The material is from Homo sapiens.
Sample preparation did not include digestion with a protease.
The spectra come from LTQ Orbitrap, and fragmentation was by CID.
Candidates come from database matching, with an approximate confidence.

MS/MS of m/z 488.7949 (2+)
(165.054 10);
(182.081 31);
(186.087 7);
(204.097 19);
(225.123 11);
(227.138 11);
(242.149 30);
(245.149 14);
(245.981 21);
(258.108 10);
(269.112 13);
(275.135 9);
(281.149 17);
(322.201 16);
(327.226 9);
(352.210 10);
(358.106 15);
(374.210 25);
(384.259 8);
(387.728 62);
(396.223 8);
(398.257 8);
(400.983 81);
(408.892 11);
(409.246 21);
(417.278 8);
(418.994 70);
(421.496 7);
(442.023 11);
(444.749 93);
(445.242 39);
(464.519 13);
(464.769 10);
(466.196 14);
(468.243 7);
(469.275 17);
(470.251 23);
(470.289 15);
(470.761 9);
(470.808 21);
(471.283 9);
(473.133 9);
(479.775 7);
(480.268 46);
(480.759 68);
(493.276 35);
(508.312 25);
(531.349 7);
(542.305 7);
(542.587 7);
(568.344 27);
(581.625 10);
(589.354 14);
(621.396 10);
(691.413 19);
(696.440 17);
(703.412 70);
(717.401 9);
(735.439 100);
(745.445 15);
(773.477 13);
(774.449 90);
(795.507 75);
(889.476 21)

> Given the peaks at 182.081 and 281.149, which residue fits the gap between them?
Observed difference: 99.068. Matching residue: valine (V). Residue mass: 99.068.

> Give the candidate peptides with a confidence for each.
IQNLVKVY
How sure: very high, 99%

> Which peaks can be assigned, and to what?
182.081 = y1 | 225.123 = b2-17 | 242.149 = b2 | 281.149 = y2 | 398.257 = b7^2+ | 409.246 = y3 | 469.275 = b4 | 508.312 = y4 | 568.344 = b5 | 621.396 = y5 | 696.440 = b6 | 735.439 = y6 | 795.507 = b7

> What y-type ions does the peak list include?
y1, y2, y3, y4, y5 and y6.